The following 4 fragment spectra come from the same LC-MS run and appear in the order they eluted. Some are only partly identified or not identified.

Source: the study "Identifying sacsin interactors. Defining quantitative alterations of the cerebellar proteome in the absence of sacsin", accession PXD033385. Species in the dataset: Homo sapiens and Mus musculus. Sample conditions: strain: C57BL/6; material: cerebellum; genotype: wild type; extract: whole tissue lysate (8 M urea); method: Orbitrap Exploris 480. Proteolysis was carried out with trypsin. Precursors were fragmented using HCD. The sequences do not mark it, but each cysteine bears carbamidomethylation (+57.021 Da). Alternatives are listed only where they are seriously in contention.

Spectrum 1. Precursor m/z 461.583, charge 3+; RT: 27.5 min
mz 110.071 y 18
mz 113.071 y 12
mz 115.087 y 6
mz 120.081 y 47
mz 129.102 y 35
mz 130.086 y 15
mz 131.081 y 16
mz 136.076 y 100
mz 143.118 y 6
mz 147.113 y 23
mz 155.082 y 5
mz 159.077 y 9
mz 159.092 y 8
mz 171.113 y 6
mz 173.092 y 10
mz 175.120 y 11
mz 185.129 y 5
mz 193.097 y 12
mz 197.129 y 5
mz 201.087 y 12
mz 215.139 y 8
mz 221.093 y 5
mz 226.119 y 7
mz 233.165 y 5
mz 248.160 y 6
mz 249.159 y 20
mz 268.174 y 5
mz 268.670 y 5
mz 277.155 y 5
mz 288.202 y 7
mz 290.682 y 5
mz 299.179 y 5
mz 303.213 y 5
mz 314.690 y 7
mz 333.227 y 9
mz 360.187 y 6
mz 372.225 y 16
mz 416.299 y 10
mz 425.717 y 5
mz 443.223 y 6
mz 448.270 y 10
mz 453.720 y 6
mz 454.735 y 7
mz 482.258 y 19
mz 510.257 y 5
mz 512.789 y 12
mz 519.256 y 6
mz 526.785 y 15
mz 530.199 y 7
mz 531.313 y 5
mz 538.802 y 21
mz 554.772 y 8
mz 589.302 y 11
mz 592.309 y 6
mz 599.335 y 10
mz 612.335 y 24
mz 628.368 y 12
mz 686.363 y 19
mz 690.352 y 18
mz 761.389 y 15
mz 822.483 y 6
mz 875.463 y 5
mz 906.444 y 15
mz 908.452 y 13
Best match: GTFLIRESETTK selected as M+1
Match confidence: high, 99%
Theoretical neutral mass: 1380.7249 Da; Explained intensity: 28%; Order not shown by the fragments: G1-T2, R6-T10
Explained peaks:
mz 110.071 y 18 label unknown
mz 113.071 y 12 label unknown
mz 115.087 y 6 label unknown
mz 120.081 y 47 label Imm-F
mz 129.102 y 35 label y1-18
mz 130.086 y 15 label y1-17
mz 131.081 y 16 label a2
mz 136.076 y 100 label unknown
mz 143.118 y 6 label unknown
mz 147.113 y 23 label y1
mz 155.082 y 5 label unknown
mz 159.077 y 9 label b2
mz 159.092 y 8 label unknown
mz 171.113 y 6 label unknown
mz 173.092 y 10 label unknown
mz 175.120 y 11 label unknown
mz 185.129 y 5 label unknown
mz 193.097 y 12 label unknown
mz 197.129 y 5 label unknown
mz 201.087 y 12 label unknown
mz 215.139 y 8 label unknown
mz 221.093 y 5 label unknown
mz 226.119 y 7 label unknown
mz 233.165 y 5 label unknown
mz 248.160 y 6 label y2
mz 249.159 y 20 label unknown
mz 268.174 y 5 label unknown
mz 268.670 y 5 label unknown
mz 277.155 y 5 label unknown
mz 288.202 y 7 label unknown
mz 290.682 y 5 label unknown
mz 299.179 y 5 label unknown
mz 303.213 y 5 label unknown
mz 314.690 y 7 label unknown
mz 333.227 y 9 label unknown
mz 360.187 y 6 label unknown
mz 372.225 y 16 label unknown
mz 416.299 y 10 label unknown
mz 425.717 y 5 label y7(2+)
mz 443.223 y 6 label unknown
mz 448.270 y 10 label unknown
mz 453.720 y 6 label unknown
mz 454.735 y 7 label unknown
mz 482.258 y 19 label y8(2+)
mz 510.257 y 5 label unknown
mz 512.789 y 12 label unknown
mz 519.256 y 6 label unknown
mz 526.785 y 15 label unknown
mz 530.199 y 7 label unknown
mz 531.313 y 5 label unknown
mz 538.802 y 21 label y9(2+)
mz 554.772 y 8 label unknown
mz 589.302 y 11 label unknown
mz 592.309 y 6 label unknown
mz 599.335 y 10 label unknown
mz 612.335 y 24 label y10(2+)
mz 628.368 y 12 label unknown
mz 686.363 y 19 label unknown
mz 690.352 y 18 label unknown
mz 761.389 y 15 label unknown
mz 822.483 y 6 label unknown
mz 875.463 y 5 label unknown
mz 906.444 y 15 label unknown
mz 908.452 y 13 label unknown

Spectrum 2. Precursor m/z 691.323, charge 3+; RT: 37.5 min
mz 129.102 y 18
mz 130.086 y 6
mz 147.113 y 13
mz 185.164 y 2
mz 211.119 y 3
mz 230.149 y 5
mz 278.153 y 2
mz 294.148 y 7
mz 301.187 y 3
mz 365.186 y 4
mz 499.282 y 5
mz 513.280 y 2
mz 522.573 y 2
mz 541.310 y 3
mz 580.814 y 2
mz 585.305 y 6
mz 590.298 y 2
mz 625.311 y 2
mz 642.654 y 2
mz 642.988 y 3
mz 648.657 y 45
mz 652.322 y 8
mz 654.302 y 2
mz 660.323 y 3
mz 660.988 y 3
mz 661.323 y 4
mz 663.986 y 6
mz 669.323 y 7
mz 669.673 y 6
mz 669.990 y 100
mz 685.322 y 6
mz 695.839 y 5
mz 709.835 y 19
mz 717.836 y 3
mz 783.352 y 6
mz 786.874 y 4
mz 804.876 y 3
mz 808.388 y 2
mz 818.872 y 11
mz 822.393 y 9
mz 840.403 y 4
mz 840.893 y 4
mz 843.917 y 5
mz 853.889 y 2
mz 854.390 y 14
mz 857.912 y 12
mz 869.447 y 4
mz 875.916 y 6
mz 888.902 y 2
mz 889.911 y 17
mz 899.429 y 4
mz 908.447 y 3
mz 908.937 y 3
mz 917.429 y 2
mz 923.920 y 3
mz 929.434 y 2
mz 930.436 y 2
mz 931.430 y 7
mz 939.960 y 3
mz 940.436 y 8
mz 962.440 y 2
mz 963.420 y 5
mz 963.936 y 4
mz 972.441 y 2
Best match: ARLAEQAERYDDMASAM(+15.99)K
Match confidence: fairly high, 90%
Theoretical neutral mass: 2070.9463 Da; Explained intensity: 52%; Order not shown by the fragments: A1-E5, Q6-E8, Y10-D11, M13-S15
Explained peaks:
mz 129.102 y 18 label y1-18
mz 130.086 y 6 label y1-17
mz 147.113 y 13 label y1
mz 185.164 y 2 label unknown
mz 211.119 y 3 label b2-17
mz 230.149 y 5 label y2-64
mz 278.153 y 2 label unknown
mz 294.148 y 7 label y2
mz 301.187 y 3 label y3-64
mz 365.186 y 4 label y3
mz 499.282 y 5 label unknown
mz 513.280 y 2 label b9(2+)
mz 522.573 y 2 label unknown
mz 541.310 y 3 label b5
mz 580.814 y 2 label unknown
mz 585.305 y 6 label unknown
mz 590.298 y 2 label y6-64
mz 625.311 y 2 label unknown
mz 642.654 y 2 label unknown
mz 642.988 y 3 label unknown
mz 648.657 y 45 label unknown
mz 652.322 y 8 label b11(2+)
mz 654.302 y 2 label y6
mz 660.323 y 3 label unknown
mz 660.988 y 3 label unknown
mz 661.323 y 4 label unknown
mz 663.986 y 6 label unknown
mz 669.323 y 7 label unknown
mz 669.673 y 6 label unknown
mz 669.990 y 100 label prec-64(3+)
mz 685.322 y 6 label prec-18(3+)
mz 695.839 y 5 label unknown
mz 709.835 y 19 label b12(2+)
mz 717.836 y 3 label unknown
mz 783.352 y 6 label unknown
mz 786.874 y 4 label unknown
mz 804.876 y 3 label unknown
mz 808.388 y 2 label unknown
mz 818.872 y 11 label unknown
mz 822.393 y 9 label unknown
mz 840.403 y 4 label unknown
mz 840.893 y 4 label unknown
mz 843.917 y 5 label unknown
mz 853.889 y 2 label unknown
mz 854.390 y 14 label b15(2+)
mz 857.912 y 12 label unknown
mz 869.447 y 4 label b8
mz 875.916 y 6 label unknown
mz 888.902 y 2 label unknown
mz 889.911 y 17 label b16(2+)
mz 899.429 y 4 label unknown
mz 908.447 y 3 label unknown
mz 908.937 y 3 label unknown
mz 917.429 y 2 label unknown
mz 923.920 y 3 label unknown
mz 929.434 y 2 label unknown
mz 930.436 y 2 label unknown
mz 931.430 y 7 label unknown
mz 939.960 y 3 label unknown
mz 940.436 y 8 label unknown
mz 962.440 y 2 label unknown
mz 963.420 y 5 label b17(2+)
mz 963.936 y 4 label unknown
mz 972.441 y 2 label unknown

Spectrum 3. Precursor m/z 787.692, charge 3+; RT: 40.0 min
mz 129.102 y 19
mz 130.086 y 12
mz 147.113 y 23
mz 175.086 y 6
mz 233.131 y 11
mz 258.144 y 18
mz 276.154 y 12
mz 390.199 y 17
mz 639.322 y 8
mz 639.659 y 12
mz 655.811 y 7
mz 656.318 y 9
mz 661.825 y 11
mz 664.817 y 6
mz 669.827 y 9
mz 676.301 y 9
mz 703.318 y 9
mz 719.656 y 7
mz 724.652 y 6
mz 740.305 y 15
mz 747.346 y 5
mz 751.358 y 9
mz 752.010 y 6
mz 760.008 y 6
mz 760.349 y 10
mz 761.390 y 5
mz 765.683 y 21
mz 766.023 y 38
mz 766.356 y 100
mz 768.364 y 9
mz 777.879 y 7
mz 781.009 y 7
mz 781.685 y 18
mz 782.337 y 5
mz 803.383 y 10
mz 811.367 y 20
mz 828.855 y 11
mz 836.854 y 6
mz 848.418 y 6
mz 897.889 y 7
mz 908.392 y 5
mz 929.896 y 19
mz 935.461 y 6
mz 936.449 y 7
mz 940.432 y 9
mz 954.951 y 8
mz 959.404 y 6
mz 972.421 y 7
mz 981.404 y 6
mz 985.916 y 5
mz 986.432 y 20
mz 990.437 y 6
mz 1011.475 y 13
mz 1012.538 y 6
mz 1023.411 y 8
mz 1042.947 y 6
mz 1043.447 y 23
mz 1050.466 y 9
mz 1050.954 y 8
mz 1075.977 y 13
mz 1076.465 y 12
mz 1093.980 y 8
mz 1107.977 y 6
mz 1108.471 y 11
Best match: RYTM(+15.99)GDAPDFDRSQW(+15.99)LNEK
Match confidence: very low, 35%
Explained peaks:
mz 129.102 y 19 label y1-18
mz 130.086 y 12 label y1-17
mz 147.113 y 23 label y1
mz 175.086 y 6 label unknown
mz 233.131 y 11 label unknown
mz 258.144 y 18 label y2-18
mz 276.154 y 12 label y2
mz 390.199 y 17 label y3
mz 639.322 y 8 label unknown
mz 639.659 y 12 label unknown
mz 655.811 y 7 label unknown
mz 656.318 y 9 label unknown
mz 661.825 y 11 label unknown
mz 664.817 y 6 label unknown
mz 669.827 y 9 label y10(2+)
mz 676.301 y 9 label b6-64
mz 703.318 y 9 label unknown
mz 719.656 y 7 label unknown
mz 724.652 y 6 label unknown
mz 740.305 y 15 label b6
mz 747.346 y 5 label b7-64
mz 751.358 y 9 label unknown
mz 752.010 y 6 label unknown
mz 760.008 y 6 label unknown
mz 760.349 y 10 label unknown
mz 761.390 y 5 label unknown
mz 765.683 y 21 label unknown
mz 766.023 y 38 label unknown
mz 766.356 y 100 label prec-64(3+)
mz 768.364 y 9 label unknown
mz 777.879 y 7 label unknown
mz 781.009 y 7 label unknown
mz 781.685 y 18 label prec-18(3+)
mz 782.337 y 5 label unknown
mz 803.383 y 10 label unknown
mz 811.367 y 20 label unknown
mz 828.855 y 11 label b14(2+)
mz 836.854 y 6 label unknown
mz 848.418 y 6 label unknown
mz 897.889 y 7 label unknown
mz 908.392 y 5 label b8
mz 929.896 y 19 label b15(2+)
mz 935.461 y 6 label unknown
mz 936.449 y 7 label unknown
mz 940.432 y 9 label unknown
mz 954.951 y 8 label unknown
mz 959.404 y 6 label unknown
mz 972.421 y 7 label unknown
mz 981.404 y 6 label unknown
mz 985.916 y 5 label unknown
mz 986.432 y 20 label b16(2+)
mz 990.437 y 6 label unknown
mz 1011.475 y 13 label unknown
mz 1012.538 y 6 label unknown
mz 1023.411 y 8 label b9
mz 1042.947 y 6 label unknown
mz 1043.447 y 23 label b17(2+)
mz 1050.466 y 9 label unknown
mz 1050.954 y 8 label unknown
mz 1075.977 y 13 label unknown
mz 1076.465 y 12 label unknown
mz 1093.980 y 8 label y18-18(2+)
mz 1107.977 y 6 label b18(2+)
mz 1108.471 y 11 label b18(2+) 13C

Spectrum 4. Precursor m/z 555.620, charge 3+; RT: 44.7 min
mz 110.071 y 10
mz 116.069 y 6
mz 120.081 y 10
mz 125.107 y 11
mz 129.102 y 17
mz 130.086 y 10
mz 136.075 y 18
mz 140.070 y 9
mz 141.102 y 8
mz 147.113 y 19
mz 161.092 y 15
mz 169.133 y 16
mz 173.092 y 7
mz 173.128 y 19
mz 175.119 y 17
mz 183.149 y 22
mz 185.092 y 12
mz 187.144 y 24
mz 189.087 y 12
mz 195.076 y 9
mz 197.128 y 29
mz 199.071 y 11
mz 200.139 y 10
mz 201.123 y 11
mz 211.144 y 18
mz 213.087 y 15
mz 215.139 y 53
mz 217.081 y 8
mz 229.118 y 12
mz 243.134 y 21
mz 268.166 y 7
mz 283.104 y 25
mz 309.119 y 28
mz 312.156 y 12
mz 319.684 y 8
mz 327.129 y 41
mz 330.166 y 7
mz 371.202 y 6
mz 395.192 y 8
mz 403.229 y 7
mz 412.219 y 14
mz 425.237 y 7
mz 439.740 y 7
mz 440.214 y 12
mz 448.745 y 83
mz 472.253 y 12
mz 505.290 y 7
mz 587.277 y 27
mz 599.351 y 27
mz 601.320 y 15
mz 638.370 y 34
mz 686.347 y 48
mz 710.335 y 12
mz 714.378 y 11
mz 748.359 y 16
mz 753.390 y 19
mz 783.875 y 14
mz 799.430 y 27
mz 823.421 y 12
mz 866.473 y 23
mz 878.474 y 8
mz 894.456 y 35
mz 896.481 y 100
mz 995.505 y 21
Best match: (-18.01)-ETNLESLPLVDTHSK
Match confidence: medium, 75%
Explained peaks:
mz 110.071 y 10 label Imm-H
mz 116.069 y 6 label unknown
mz 120.081 y 10 label unknown
mz 125.107 y 11 label unknown
mz 129.102 y 17 label y1-18
mz 130.086 y 10 label y1-17
mz 136.075 y 18 label unknown
mz 140.070 y 9 label unknown
mz 141.102 y 8 label unknown
mz 147.113 y 19 label y1
mz 161.092 y 15 label unknown
mz 169.133 y 16 label unknown
mz 173.092 y 7 label unknown
mz 173.128 y 19 label internal SL-28
mz 175.119 y 17 label unknown
mz 183.149 y 22 label internal LP-28
mz 185.092 y 12 label a2
mz 187.144 y 24 label unknown
mz 189.087 y 12 label internal ES-28
mz 195.076 y 9 label b2-18
mz 197.128 y 29 label unknown
mz 199.071 y 11 label internal ES-18
mz 200.139 y 10 label unknown
mz 201.123 y 11 label internal SL
mz 211.144 y 18 label internal LP
mz 213.087 y 15 label b2
mz 215.139 y 53 label internal LE-28
mz 217.081 y 8 label internal ES
mz 229.118 y 12 label unknown
mz 243.134 y 21 label internal LE
mz 268.166 y 7 label unknown
mz 283.104 y 25 label unknown
mz 309.119 y 28 label b3-18
mz 312.156 y 12 label internal LES-18
mz 319.684 y 8 label unknown
mz 327.129 y 41 label b3
mz 330.166 y 7 label internal LES
mz 371.202 y 6 label y3
mz 395.192 y 8 label unknown
mz 403.229 y 7 label unknown
mz 412.219 y 14 label a4
mz 425.237 y 7 label internal PLVD
mz 439.740 y 7 label y8-18(2+)
mz 440.214 y 12 label b4
mz 448.745 y 83 label y8(2+)
mz 472.253 y 12 label y4
mz 505.290 y 7 label y9(2+)
mz 587.277 y 27 label y5
mz 599.351 y 27 label unknown
mz 601.320 y 15 label unknown
mz 638.370 y 34 label unknown
mz 686.347 y 48 label y6
mz 710.335 y 12 label unknown
mz 714.378 y 11 label unknown
mz 748.359 y 16 label unknown
mz 753.390 y 19 label unknown
mz 783.875 y 14 label unknown
mz 799.430 y 27 label y7
mz 823.421 y 12 label unknown
mz 866.473 y 23 label unknown
mz 878.474 y 8 label y8-18
mz 894.456 y 35 label unknown
mz 896.481 y 100 label y8
mz 995.505 y 21 label unknown